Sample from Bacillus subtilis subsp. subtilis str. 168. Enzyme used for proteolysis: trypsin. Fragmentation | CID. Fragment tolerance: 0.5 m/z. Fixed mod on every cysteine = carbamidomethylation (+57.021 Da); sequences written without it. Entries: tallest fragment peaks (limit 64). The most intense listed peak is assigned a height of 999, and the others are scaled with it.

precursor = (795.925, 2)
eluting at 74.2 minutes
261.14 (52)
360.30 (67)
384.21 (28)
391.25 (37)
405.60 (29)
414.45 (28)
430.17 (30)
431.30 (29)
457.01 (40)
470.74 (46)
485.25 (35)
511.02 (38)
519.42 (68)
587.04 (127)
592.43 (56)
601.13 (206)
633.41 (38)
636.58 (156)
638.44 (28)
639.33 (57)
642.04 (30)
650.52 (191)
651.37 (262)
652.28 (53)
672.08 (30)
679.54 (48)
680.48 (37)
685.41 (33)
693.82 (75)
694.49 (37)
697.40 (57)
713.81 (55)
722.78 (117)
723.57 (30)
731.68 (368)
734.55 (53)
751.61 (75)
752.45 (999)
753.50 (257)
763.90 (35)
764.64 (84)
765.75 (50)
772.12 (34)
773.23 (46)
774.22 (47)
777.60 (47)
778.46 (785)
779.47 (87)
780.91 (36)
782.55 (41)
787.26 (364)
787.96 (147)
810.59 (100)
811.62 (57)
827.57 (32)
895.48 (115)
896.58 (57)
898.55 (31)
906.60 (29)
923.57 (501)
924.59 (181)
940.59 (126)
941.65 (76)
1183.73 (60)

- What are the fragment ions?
  - 391.25: y4
- 651.37: y6 +PY
- 764.64: y7 +L
- 384.21: b3 +RAR
- 827.57: b7
- 940.59: b8 +L
- 601.13: b10^2 +PY
- 650.52: b11^2 +V
- 722.78: b13^2 +SG
- 633.41: y6-H2O
- 697.40: b6-NH3
- 810.59: b7-NH3
- 923.57: b8-NH3
- 1183.73: b10-NH3
- 787.26: prec-H2O^2
- 652.28: y6 13C
- 765.75: y7 13C
- 811.62: b7-NH3 13C
- 924.59: b8-NH3 13C
- 941.65: b8 13C

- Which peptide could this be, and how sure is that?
  RARQMALLPYVSGE
Match confidence: 0.99
Lower-ranked matches: nothing close